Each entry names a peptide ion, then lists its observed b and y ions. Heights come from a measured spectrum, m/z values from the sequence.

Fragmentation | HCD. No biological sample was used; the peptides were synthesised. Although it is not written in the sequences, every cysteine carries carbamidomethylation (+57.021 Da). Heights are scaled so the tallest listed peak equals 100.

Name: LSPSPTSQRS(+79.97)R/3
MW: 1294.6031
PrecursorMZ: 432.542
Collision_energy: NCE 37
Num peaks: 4
175.119 91 y1
201.123 100 b2
385.208 39 b4
911.409 14 y7

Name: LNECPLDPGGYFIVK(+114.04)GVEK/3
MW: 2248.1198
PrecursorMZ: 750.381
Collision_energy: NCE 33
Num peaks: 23
147.113 33 y1
228.134 65 b2
276.155 19 y2
357.177 60 b3
375.224 5 y3
432.245 67 y4
517.208 25 b4
627.348 9 y10^2
674.383 72 y5
704.385 66 y12^2
727.344 8 b6
761.899 15 y13^2
773.452 100 y6
842.371 25 b7
866.967 35 y15^2
886.536 64 y7
1033.604 53 y8
1053.467 17 b10
1216.530 15 b11
1253.689 13 y10
1310.710 19 y11
1407.763 66 y12
1522.790 13 y13

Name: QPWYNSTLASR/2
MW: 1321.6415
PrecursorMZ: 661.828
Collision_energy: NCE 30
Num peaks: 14
175.119 14 y1
226.119 2 b2
262.151 12 y2
333.188 20 y3
412.198 3 b3
446.272 14 y4
547.320 21 y5
549.272 4 y9^2
597.799 9 y10^2
634.352 58 y6
748.395 100 y7
911.458 56 y8
1097.537 60 y9
1194.590 3 y10

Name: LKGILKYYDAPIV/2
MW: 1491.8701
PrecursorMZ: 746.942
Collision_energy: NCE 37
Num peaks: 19
118.086 10 y1
231.170 34 y2
242.186 96 b2
299.208 38 b3
328.223 100 y3
399.260 11 y4
412.292 58 b4
490.302 9 b8^2
525.376 25 b5
547.816 7 b9^2
583.334 9 b10^2
631.861 12 b11^2
653.471 14 b6
816.534 12 b7
968.509 4 y8
979.598 18 b8
1081.593 6 y9
1094.625 12 b9
1165.662 64 b10

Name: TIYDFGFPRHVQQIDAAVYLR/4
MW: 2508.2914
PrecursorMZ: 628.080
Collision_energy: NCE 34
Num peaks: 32
175.119 27 y1
215.139 49 b2
275.671 2 y4^2
288.203 9 y2
378.202 2 b3
451.266 40 y3
493.229 2 b4
549.274 12 b9^2
550.335 35 y4
617.804 2 b10^2
621.372 34 y5
673.030 11 y17^3
692.409 66 y6
706.886 3 y12^2
711.373 7 y18^3
731.367 10 b12^2
765.727 15 y19^3
784.936 4 y13^2
795.397 4 b13^2
807.436 100 y7
833.463 79 y14^2
906.997 13 y15^2
909.452 5 b15^2
920.520 34 y8
935.508 47 y16^2
944.971 4 b16^2
1009.042 38 y17^2
1048.579 24 y9
1066.555 22 y18^2
1097.542 3 b9
1176.637 8 y10
1412.765 2 y12

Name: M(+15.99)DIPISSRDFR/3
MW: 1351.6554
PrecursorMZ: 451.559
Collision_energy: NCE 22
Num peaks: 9
263.070 12 b2
322.187 17 y2
376.154 15 b3
384.193 2 y6^2
440.735 3 y7^2
489.262 100 y8^2
516.245 2 b9^2
545.804 17 y9^2
603.317 14 y10^2

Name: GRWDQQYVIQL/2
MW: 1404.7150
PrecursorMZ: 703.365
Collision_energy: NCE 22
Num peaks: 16
214.130 8 b2
260.160 65 y2
373.245 28 y3
467.712 17 b7^2
472.313 5 y4
515.236 3 b4
517.246 41 b8^2
573.788 42 b9^2
637.817 40 b10^2
643.295 5 b5
763.435 3 y6
771.353 8 b6
934.417 23 b7
1033.485 92 b8
1146.569 100 b9
1192.600 4 y9

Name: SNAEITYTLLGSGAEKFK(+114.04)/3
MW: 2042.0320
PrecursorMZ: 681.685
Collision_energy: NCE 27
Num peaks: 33
202.082 50 b2
261.156 16 y1
273.119 23 b3
368.703 2 y5^2
397.214 4 y6^2
402.162 20 b4
408.224 15 y2
440.730 7 y7^2
469.241 6 y8^2
515.246 11 b5
525.783 8 y9^2
536.319 16 y3
582.325 5 y10^2
616.294 5 b6
632.848 4 y11^2
665.362 18 y4
714.380 5 y12^2
736.399 18 y5
764.904 15 y13^2
779.357 3 b7
793.420 40 y6
821.446 11 y14^2
880.452 35 y7
885.967 7 y15^2
921.486 13 y16^2
937.474 100 y8
978.507 1 y17^2
993.489 7 b9
1050.558 29 y9
1106.573 2 b10
1163.642 8 y10
1264.690 5 y11
1427.753 2 y12

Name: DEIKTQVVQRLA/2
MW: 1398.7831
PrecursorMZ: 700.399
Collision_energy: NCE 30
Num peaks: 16
203.139 5 y2
245.077 8 b2
358.161 14 b3
359.240 20 y3
486.256 14 b4
487.299 35 y4
521.822 41 y9^2
587.304 18 b5
599.333 29 b10^2
655.875 38 b11^2
685.436 42 y6
715.362 10 b6
813.494 51 y7
913.499 9 b8
914.542 100 y8
1042.637 11 y9

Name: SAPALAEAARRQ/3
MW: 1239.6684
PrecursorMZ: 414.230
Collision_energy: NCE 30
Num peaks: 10
147.076 9 y1
159.076 12 b2
301.180 4 y5^2
303.178 2 y2
365.701 2 y6^2
401.220 14 y7^2
457.762 57 y8^2
493.281 95 y9^2
541.807 100 y10^2
577.325 1 y11^2

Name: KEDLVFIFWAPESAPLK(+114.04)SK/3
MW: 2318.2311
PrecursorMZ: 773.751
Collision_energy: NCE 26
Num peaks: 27
234.145 4 y2
343.713 4 y5^2
423.242 3 b7^2
476.283 3 y3
486.256 2 b4
496.776 4 b8^2
535.796 100 y9^2
571.314 15 y10^2
585.324 8 b5
589.816 7 b9^2
625.334 6 b10^2
664.354 2 y11^2
673.861 1 b11^2
686.420 30 y5
732.393 7 b6
737.888 3 y12^2
738.382 2 b12^2
757.457 7 y6
844.489 16 y7
845.477 24 b7
973.531 7 y8
992.545 35 b8
1070.584 79 y9
1141.621 11 y10
1178.625 11 b9
1249.662 32 b10
1327.700 3 y11

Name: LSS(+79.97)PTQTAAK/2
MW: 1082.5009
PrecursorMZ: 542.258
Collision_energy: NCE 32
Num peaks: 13
147.113 22 y1
201.123 23 b2
218.150 13 y2
289.187 11 y3
358.701 23 y7^2
368.122 15 b3
390.235 26 y4
518.293 14 y5
619.341 17 y6
716.394 100 y7
866.366 3 b8
883.392 25 y8
970.424 28 y9

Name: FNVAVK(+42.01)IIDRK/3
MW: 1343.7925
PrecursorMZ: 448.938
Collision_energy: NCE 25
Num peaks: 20
147.113 2 y1
152.111 2 y2^2
262.119 37 b2
266.166 1 y4^2
303.214 10 y2
351.203 2 b6^2
361.187 5 b3
407.761 16 y6^2
418.241 6 y3
432.224 2 b4
457.295 41 y7^2
492.814 68 y8^2
531.325 14 y4
542.348 100 y9^2
599.369 60 y10^2
644.409 17 y5
701.398 2 b6
814.515 7 y6
913.583 3 y7
984.620 4 y8